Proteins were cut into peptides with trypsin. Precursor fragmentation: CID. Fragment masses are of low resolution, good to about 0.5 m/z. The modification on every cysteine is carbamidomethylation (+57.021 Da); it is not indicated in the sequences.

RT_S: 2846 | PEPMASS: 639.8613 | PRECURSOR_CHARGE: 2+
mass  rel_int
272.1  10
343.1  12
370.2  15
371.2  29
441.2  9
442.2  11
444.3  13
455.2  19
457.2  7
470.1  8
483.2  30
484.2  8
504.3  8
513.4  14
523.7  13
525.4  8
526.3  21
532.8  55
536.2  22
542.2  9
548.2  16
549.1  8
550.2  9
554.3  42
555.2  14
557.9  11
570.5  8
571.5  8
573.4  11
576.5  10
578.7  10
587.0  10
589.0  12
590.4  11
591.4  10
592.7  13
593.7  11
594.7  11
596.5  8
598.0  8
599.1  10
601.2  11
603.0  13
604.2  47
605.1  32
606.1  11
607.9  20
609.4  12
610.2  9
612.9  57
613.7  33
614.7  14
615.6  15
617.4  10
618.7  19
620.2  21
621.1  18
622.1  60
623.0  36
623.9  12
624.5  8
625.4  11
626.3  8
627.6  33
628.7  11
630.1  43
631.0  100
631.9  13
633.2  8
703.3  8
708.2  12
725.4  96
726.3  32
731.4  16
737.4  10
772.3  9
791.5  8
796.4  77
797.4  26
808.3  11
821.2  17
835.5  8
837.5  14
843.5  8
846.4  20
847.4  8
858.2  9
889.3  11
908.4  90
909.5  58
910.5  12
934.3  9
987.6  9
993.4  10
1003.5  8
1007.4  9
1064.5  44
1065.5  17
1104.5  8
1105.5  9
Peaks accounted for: 370.2 [b5] | 442.2 [y4] | 455.2 [a6 or y9 2+] | 483.2 [b6] | 484.2 [b6 isotope] | 513.4 [y5] | 554.3 [b7] | 555.2 [b7 isotope] | 631.0 [precursor-H2O 2+] | 725.4 [y7] | 726.3 [y7 isotope] | 796.4 [y8] | 797.4 [y8 isotope] | 909.5 [y9] | 910.5 [y9 isotope] | 1104.5 [b13]
Putative peptide: AGLGAIAPDAPAVR
Confidence: secure
Calculated mass: 1277.7092 Da; Error: -0.9 ppm; Share of listed intensity explained: 29%; Cleavage: one end was not made by the enzyme; Order taken from the database: A1-A5, P8-D9, P11-V13